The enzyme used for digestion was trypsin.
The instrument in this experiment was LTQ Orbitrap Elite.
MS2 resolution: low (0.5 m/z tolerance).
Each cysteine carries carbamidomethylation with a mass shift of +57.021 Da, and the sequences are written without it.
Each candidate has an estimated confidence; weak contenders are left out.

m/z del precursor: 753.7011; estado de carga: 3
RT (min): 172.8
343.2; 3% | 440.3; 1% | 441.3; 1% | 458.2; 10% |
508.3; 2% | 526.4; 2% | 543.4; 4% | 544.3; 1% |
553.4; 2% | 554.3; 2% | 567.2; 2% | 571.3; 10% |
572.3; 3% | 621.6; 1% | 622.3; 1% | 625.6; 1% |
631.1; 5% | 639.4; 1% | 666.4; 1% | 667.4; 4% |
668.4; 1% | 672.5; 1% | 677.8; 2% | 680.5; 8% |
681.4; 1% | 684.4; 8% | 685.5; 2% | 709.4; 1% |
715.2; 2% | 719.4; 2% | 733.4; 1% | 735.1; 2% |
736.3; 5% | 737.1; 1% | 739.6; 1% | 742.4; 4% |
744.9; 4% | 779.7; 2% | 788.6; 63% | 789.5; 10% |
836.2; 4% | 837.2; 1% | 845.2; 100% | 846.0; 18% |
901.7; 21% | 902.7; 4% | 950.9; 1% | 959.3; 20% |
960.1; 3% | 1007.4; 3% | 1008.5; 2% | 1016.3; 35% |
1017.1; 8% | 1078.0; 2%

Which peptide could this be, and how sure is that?
DLNDIISEVQSQYEEIAHR (prob. 0.99)

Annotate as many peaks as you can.
y_10^2 = 631.1, y_11^2 = 680.5, y_13^2 = 788.6, y_14^2 = 845.2, y_15^2 = 901.7, y_16^2 = 959.3, y_17^2 = 1016.3, y_17^3 = 677.8, b_3 = 343.2, b_4 = 458.2, b_5 = 571.3, b_6 = 684.4, b_5-NH3 = 554.3, b_6-NH3 = 667.4, a_5 = 543.4, b_5 13C = 572.3, b_6-NH3 13C = 668.4, b_6 13C = 685.5

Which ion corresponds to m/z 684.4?
The ion at m/z 684.4 is b_6, corresponding to the first 6 residues (DLNDII), charge 1+.

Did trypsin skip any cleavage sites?
No missed cleavages.

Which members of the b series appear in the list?
b3, b4, b5 and b6.